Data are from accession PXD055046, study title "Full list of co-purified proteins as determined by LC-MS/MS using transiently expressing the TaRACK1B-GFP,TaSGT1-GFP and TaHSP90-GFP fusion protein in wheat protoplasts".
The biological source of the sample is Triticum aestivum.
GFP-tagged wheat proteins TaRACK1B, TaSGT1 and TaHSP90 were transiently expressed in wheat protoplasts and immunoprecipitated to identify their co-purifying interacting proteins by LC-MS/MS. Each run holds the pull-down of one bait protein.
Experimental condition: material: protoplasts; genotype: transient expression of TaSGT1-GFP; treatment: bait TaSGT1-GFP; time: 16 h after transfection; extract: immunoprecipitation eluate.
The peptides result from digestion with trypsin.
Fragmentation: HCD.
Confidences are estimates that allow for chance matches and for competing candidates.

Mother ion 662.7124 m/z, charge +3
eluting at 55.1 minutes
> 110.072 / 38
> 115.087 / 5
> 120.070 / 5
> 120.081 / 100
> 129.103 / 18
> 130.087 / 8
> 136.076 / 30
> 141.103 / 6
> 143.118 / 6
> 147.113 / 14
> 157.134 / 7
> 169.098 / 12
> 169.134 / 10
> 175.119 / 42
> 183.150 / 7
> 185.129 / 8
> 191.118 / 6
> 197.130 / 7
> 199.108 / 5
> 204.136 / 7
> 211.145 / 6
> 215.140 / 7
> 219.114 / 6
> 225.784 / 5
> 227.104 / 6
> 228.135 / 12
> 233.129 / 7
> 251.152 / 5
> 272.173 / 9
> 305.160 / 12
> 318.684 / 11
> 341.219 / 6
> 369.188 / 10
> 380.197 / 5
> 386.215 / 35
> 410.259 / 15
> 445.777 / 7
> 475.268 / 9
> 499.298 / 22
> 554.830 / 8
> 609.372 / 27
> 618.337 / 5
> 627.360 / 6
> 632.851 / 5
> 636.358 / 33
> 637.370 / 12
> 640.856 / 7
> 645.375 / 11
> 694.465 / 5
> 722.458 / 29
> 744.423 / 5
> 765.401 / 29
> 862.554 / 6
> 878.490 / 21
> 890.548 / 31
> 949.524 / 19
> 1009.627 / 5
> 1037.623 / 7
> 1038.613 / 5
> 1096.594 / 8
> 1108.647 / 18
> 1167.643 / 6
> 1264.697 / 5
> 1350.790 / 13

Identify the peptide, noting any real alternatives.
LRLPELPAFALEHLPNR
Probability: 99%

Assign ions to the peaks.
- y1, 175.119
- y3, 386.215
- y4, 499.298
- y5, 636.358
- y5++, 318.684
- y6, 765.401
- y7, 878.490
- y8, 949.524
- y8++, 475.268
- y9, 1096.594
- y10, 1167.643
- y11, 1264.697
- y11++, 632.851
- b5, 609.372
- b6, 722.458
- b7++, 410.259
- b8, 890.548
- b8++, 445.777
- b9, 1037.623
- b10, 1108.647
- b10++, 554.830
- b12, 1350.790
- b13++, 744.423
- y3-NH3, 369.188
- a6, 694.465
- a8, 862.554
- a9, 1009.627
- int PA-CO, 141.103
- int AL-CO, 157.134
- int PA, 169.098
- int LP-CO, 183.150
- int AL, 185.129
- int AF-CO, 191.118
- int PE-CO, 199.108
- int LP, 211.145
- int AF, 219.114
- int PE, 227.104
- int HL, 251.152
- int LEH, 380.197
- H immonium, 110.072
- F immonium, 120.081

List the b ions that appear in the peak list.
b5, b6, b7, b8, b9, b10, b12 and b13.

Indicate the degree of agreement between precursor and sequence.
We calculate m/z 662.7143, so the error is -2.9 ppm.

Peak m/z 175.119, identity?
The ion observed at m/z 175.119 is y1. It represents the last residue (R), charge 1+.